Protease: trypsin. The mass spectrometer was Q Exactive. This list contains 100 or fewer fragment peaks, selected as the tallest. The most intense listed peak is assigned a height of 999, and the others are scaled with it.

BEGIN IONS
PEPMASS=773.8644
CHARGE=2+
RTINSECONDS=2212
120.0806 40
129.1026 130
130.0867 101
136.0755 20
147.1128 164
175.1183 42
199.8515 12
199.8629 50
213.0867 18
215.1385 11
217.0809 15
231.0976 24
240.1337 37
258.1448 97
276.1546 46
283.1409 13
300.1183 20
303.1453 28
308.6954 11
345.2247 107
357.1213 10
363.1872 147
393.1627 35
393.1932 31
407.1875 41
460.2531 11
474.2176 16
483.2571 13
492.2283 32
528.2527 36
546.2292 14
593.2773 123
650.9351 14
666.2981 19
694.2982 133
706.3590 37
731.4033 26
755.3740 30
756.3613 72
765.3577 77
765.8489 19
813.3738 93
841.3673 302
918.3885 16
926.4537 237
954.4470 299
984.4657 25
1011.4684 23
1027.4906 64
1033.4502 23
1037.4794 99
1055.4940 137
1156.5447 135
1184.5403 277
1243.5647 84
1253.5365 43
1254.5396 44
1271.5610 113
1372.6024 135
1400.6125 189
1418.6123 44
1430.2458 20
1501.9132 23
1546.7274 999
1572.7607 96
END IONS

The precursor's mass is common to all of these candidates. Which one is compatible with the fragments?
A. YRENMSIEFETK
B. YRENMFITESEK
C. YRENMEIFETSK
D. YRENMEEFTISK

YRENMFITESEK, candidate B. b and y ions that find a matching peak: 4 for A, 15 for B, 4 for C and 4 for D.

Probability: 0.99
Ions assigned:
147.1128 → y1
276.1546 → y2
363.1872 → y3
492.2283 → y4
593.2773 → y5
706.3590 → y6
984.4657 → y8
694.2982 → b5
841.3673 → b6
954.4470 → b7
1055.4940 → b8
528.2527 → b8 2+
1184.5403 → b9
1271.5610 → b10
1400.6125 → b11
129.1026 → y1-H2O
130.0867 → y1-NH3
258.1448 → y2-H2O
474.2176 → y4-H2O
303.1453 → b2-NH3
546.2292 → b4-NH3
1037.4794 → b8-H2O
1254.5396 → b10-NH3
666.2981 → a5
813.3738 → a6
926.4537 → a7
1156.5447 → a9
765.3577 → prec-NH3 2+
1546.7274 → prec
213.0867 → int(TE-H2O)
215.1385 → int(IT)
217.0809 → int(ES)
231.0976 → int(TE)
120.0806 → imm(F)
136.0755 → imm(Y)